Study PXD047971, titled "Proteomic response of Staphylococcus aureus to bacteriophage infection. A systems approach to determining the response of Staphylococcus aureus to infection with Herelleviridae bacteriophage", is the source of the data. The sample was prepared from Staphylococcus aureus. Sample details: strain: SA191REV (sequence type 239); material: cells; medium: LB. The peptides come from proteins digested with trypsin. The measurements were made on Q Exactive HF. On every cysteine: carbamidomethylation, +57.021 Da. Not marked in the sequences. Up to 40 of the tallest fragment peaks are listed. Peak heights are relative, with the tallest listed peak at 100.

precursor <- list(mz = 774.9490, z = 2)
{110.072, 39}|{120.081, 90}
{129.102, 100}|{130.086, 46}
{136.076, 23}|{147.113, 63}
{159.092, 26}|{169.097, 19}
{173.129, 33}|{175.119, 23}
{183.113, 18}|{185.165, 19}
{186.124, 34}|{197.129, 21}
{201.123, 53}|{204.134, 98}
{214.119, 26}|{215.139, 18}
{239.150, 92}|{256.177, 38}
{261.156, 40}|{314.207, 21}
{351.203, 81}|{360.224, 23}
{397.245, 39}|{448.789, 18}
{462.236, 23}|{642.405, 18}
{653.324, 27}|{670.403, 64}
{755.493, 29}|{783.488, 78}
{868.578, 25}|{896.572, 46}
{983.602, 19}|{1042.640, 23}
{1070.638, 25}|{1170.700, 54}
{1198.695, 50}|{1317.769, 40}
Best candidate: VRPAFVILSSQFGK
Reliability: 0.99
PTMs: none
Chemical formula: C73H117N19O18
Calculated mass: 1547.8824 Da
Error: +0.7 ppm
Explained intensity: 79%
Residues the ladder does not order: V1-R2, P3-V6
Fragment annotation: y1 147.113 | y2 204.134 | y3 351.203 | y6 653.324 | b2 256.177 | b6 670.403 | b7 783.488 | b8 896.572 | b8^2 448.789 | b9 983.602 | b10 1070.638 | b11 1198.695 | y1-H2O 129.102 | y1-NH3 130.086 | y2-H2O 186.124 | y4-NH3 462.236 | b2-NH3 239.150 | a6 642.405 | a7 755.493 | a8 868.578 | a10 1042.640 | a11 1170.700 | internal PA 169.097 | internal LS-CO 173.129 | internal LS-H2O 183.113 | internal LS 201.123 | internal ILS 314.207 | imm. F 120.081